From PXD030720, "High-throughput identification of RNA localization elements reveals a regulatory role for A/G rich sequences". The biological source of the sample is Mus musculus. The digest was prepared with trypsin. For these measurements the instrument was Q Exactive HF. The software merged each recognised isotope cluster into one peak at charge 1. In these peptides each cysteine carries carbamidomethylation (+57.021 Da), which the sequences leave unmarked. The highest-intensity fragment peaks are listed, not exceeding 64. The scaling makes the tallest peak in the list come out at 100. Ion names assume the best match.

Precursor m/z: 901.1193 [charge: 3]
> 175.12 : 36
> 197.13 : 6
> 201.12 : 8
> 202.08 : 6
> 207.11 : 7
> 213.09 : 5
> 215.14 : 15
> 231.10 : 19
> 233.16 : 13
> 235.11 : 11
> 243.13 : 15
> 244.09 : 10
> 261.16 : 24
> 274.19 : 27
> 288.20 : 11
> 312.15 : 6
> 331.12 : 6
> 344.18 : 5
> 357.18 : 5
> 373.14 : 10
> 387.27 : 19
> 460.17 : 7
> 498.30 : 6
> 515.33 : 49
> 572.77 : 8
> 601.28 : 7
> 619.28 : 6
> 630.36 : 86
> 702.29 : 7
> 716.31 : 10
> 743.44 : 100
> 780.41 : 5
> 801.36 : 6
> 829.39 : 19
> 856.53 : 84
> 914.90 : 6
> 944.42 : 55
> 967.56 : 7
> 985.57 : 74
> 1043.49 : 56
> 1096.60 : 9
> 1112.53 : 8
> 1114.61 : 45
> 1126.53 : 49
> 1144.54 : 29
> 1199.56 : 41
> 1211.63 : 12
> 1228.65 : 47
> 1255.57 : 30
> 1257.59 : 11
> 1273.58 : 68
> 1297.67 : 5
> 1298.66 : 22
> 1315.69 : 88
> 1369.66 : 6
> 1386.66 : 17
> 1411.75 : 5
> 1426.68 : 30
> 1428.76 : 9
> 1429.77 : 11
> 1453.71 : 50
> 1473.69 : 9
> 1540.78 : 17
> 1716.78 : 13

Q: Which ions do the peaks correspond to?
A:
mz,ion
175.12,y1+ +R
274.19,y2+ +V
387.27,y3+ +L
515.33,y4+ +Q
630.36,y5+ +D
743.44,y6+ +L
856.53,y7+ +L
985.57,y8+ +E
1114.61,y9+ +E
1228.65,y10+ +N
1315.69,y11+ +S
243.13,b2+ +LE
601.28,b5+ +DKD
716.31,b6+ +D
829.39,b7+ +L
944.42,b8+ +D
1043.49,b9+ +V
1144.54,b10+ +T
572.77,b10++
1273.58,b11+ +E
1386.66,b12+ +L
1473.69,b13+ +S
1716.78,b15+ +NE
498.30,y4-NH3+
967.56,y8-H2O+
1096.60,y9-H2O+
1211.63,y10-NH3+
1297.67,y11-H2O+
1298.66,y11-NH3+
1411.75,y12-NH3+
1540.78,y13-NH3+
1126.53,b10-H2O+
1255.57,b11-H2O+
914.90,b16-NH3++
215.14,a2+
201.12,internal VT
202.08,internal SN
213.09,internal TE-H2O
231.10,internal TE
244.09,internal NE
331.12,internal SNE
344.18,internal TEL
357.18,internal LDQ
373.14,internal NEE
460.17,internal SNEE

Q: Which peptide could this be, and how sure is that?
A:
1. LEDKDDLDVTELSNEELLDQLVR - very high

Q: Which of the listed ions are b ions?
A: b2, b5, b6, b7, b8, b9, b10, b11, b12, b13 and b15.

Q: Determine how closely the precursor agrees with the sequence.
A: The m/z should be 901.1187 in theory, so the error is +0.7 ppm.